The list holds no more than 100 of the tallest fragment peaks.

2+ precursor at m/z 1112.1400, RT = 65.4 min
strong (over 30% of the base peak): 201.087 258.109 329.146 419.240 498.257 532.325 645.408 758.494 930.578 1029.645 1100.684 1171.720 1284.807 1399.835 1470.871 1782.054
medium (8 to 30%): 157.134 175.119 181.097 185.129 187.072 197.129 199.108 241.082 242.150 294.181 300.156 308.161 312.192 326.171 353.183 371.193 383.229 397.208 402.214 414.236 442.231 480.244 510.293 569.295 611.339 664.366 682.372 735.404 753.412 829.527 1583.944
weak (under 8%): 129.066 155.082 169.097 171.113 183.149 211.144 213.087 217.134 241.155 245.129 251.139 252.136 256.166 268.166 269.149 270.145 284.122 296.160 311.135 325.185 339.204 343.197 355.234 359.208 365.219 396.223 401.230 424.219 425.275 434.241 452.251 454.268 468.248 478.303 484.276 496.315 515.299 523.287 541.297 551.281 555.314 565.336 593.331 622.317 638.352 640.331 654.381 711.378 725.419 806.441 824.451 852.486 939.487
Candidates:
1) LAGEAPTLADLAAVTALLLPFR, 0.99
Formula: C103H171N25O29
Theoretical neutral mass: 2222.2675 Da
Precursor error: -0.9 ppm
Cleavages seen: 18 of 21
Measured neutral mass: 2222.265 Da
Marked peaks: [(175.119, "y1"), (419.240, "y3"), (532.325, "y4"), (645.408, "y5"), (758.494, "y6"), (829.527, "y7"), (930.578, "y8"), (1029.645, "y9"), (1100.684, "y10"), (1171.720, "y11"), (1284.807, "y12"), (1399.835, "y13"), (1470.871, "y14"), (1583.944, "y15"), (1782.054, "y17"), (185.129, "b2"), (242.150, "b3"), (371.193, "b4"), (442.231, "b5"), (640.331, "b7"), (753.412, "b8"), (824.451, "b9"), (939.487, "b10"), (401.230, "y3-H2O"), (402.214, "y3-NH3"), (515.299, "y4-NH3"), (353.183, "b4-H2O"), (424.219, "b5-H2O"), (622.317, "b7-H2O"), (735.404, "b8-H2O"), (806.441, "b9-H2O"), (157.134, "a2"), (343.197, "a4"), (414.236, "a5"), (725.419, "a8"), (129.066, "internal AG"), (169.097, "internal AP"), (171.113, "internal AV"), (181.097, "internal PT-H2O"), (183.149, "internal LP-CO"), (187.072, "internal GE"), (199.108, "internal PT"), (201.087, "internal EA"), (211.144, "internal LP"), (217.134, "internal PF-CO"), (245.129, "internal PF"), (252.136, "internal APT-H2O"), (256.166, "internal LAA"), (258.109, "internal AGE"), (270.145, "internal APT"), (294.181, "internal PTL-H2O"), (300.156, "internal LAD"), (312.192, "internal PTL"), (329.146, "internal AGEA"), (355.234, "internal LAAV"), (383.229, "internal APTL"), (498.257, "internal PTLAD"), (611.339, "internal PTLADL")]

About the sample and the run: In terms of species, the sample is from Homo sapiens. Note that fragmentation was by HCD.